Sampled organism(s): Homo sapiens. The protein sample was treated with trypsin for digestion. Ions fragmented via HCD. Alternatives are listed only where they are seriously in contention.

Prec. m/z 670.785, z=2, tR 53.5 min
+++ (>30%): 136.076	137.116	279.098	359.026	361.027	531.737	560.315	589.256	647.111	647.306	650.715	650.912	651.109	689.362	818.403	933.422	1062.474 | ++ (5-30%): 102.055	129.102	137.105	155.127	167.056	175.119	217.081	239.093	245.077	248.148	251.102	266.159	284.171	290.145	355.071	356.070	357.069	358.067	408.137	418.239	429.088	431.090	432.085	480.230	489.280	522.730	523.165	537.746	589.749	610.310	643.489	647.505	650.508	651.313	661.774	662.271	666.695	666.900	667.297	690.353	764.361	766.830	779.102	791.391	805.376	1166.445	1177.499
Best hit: YDEDEEAAKDR
Probability: 0.99
Other possibilities: none
PTMs: none
Molecular formula: C54H81N15O25
Theoretical neutral mass: 1339.5528 Da
Protein match: Glycogen [starch] synthase, muscle (GYS1, P13807)
Residues: 675-685
Taxon: Homo sapiens
Order not fixed by the main ion series: none
Interpreted peaks: 136.08 immonium Y, 279.10 b2, 531.74 y9++, 933.42 y8, 560.32 y5, 589.26 y10++, 689.36 y6, 818.40 y7, 1062.47 y9, 175.12 y1, 522.73 y9-H2O++, 251.10 a2, 1177.50 y10, 662.27 parent-NH3++, 661.77 parent-H2O++, 290.15 y2, 418.24 y3, 102.06 immonium E, 1166.45 b10, 523.17 b4, 408.14 b3, 489.28 y4